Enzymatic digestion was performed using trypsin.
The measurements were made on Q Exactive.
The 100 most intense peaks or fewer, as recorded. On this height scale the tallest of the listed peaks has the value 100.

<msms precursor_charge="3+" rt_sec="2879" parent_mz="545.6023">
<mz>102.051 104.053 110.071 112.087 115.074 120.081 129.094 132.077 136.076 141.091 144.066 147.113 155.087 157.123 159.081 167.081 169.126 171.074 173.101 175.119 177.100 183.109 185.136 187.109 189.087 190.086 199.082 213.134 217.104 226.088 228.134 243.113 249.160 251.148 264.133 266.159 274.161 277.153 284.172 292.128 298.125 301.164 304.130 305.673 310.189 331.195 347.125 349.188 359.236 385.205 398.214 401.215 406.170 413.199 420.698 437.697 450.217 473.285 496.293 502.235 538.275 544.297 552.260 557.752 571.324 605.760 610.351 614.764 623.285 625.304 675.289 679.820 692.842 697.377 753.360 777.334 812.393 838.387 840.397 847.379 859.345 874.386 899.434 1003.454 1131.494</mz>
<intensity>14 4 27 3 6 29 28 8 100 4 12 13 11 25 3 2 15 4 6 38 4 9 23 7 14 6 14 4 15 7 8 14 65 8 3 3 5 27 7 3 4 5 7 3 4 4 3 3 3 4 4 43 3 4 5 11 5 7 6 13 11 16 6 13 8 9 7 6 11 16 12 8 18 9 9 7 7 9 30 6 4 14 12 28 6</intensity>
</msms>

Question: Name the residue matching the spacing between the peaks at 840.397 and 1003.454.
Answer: The distance between the peaks is 163.057, which fits the residue mass of tyrosine (Y), 163.063.

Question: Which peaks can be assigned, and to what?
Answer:
mz,ion
110.071,Imm-H
112.087,Imm-R-NH3
136.076,Imm-Y
175.119,y1
228.134,LN internal
249.160,a2
264.133,QY-CO internal
277.153,b2
292.128,QY internal
401.215,y3
406.170,NQY internal
420.698,y7 2+
502.235,y8 2+
538.275,y4
557.752,y9-NH3 2+
614.764,y10-NH3 2+
623.285,y10 2+
625.304,y5
679.820,y11 2+
753.360,y6
840.397,y7
1003.454,y8

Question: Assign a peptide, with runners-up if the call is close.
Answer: LYLNQYSQSHPER
P(correct): 0.99

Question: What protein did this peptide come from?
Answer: GDP-mannose pyrophosphorylase A (GMPPA, F1NYN9), residues 268 to 280.

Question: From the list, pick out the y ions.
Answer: y1, y3, y4, y5, y6, y7, y8, y10 and y11.

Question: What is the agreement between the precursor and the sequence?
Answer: The calculated m/z equals 545.6022; accordingly, the error equals +0.1 ppm.

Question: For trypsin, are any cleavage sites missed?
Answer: No missed cleavages.